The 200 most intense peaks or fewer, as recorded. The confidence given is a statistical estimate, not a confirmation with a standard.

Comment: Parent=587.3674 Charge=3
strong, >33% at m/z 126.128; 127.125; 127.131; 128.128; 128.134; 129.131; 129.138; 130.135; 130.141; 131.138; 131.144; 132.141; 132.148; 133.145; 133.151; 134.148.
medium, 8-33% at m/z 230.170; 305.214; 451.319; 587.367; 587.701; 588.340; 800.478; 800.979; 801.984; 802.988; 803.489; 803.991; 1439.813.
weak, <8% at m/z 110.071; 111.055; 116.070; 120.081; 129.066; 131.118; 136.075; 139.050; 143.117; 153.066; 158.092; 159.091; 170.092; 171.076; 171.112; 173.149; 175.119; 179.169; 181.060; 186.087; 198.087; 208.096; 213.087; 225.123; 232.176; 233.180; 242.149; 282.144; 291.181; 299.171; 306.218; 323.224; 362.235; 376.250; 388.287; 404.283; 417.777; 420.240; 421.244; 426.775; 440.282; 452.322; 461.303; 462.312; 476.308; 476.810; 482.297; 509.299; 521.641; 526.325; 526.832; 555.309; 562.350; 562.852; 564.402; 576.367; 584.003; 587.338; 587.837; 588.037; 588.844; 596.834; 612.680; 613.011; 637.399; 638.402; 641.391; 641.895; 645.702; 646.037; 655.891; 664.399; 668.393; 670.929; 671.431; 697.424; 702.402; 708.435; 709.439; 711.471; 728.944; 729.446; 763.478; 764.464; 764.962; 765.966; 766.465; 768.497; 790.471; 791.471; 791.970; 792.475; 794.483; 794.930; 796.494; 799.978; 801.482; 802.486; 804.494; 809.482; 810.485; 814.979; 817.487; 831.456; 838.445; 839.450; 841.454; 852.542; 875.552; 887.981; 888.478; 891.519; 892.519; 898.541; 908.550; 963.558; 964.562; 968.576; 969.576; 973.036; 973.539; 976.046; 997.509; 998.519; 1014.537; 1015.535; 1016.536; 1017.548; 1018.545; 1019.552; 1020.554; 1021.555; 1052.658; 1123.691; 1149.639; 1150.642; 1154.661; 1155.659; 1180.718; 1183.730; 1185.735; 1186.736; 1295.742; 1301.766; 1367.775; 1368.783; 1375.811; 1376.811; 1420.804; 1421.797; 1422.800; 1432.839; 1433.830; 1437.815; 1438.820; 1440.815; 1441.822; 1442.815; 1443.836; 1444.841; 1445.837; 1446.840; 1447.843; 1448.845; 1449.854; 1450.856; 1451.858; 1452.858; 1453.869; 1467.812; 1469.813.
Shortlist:
1. [TMTpro]-DK[TMTpro]VTAWK[TMTpro] (very high)
PTMs: a TMTpro tag on the N-terminus, a TMTpro tag on K2 and a TMTpro tag on K7
Theoretical neutral mass: 1759.0814 Da
Error: -0.6 ppm
Taxon: Homo sapiens
Neutral mass: 1759.080 Da
Residues whose order the peaks leave open: none
Fragment assignments: 126.128 reporter, 127.125 reporter, 127.131 reporter, 128.128 reporter, 128.134 reporter, 129.131 reporter, 129.138 reporter, 130.135 reporter, 130.141 reporter, 131.138 reporter, 131.144 reporter, 132.141 reporter, 132.148 reporter, 133.145 reporter, 133.151 reporter, 134.148 reporter, 159.091 imm W, 305.214 cleaved tag, 306.218 cleaved tag isotope, 420.240 b1, 421.244 b1 isotope, 426.775 b2^2+, 451.319 y1, 452.322 y1 isotope, 476.308 b3^2+, 476.810 b3^2+ isotope, 526.832 b4^2+, 562.350 b5^2+, 562.852 b5^2+ isotope, 587.367 precursor^3+, 587.701 precursor^3+ isotope, 588.037 precursor^3+ 2nd isotope, 637.399 y2, 638.402 y2 isotope, 670.929 y6^2+, 671.431 y6^2+ isotope, 708.435 y3, 709.439 y3 isotope, 791.471 y4-H2O, 792.475 y4-H2O isotope, 809.482 y4, 810.485 y4 isotope, 852.542 b2, 891.519 y5-NH3, 892.519 y5-NH3 isotope, 908.550 y5, 1052.658 b4, 1123.691 b5

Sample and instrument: Sampled organism(s): Homo sapiens. Digestion was done with trypsin. Recorded with HCD fragmentation (instrument: Orbitrap Exploris 480).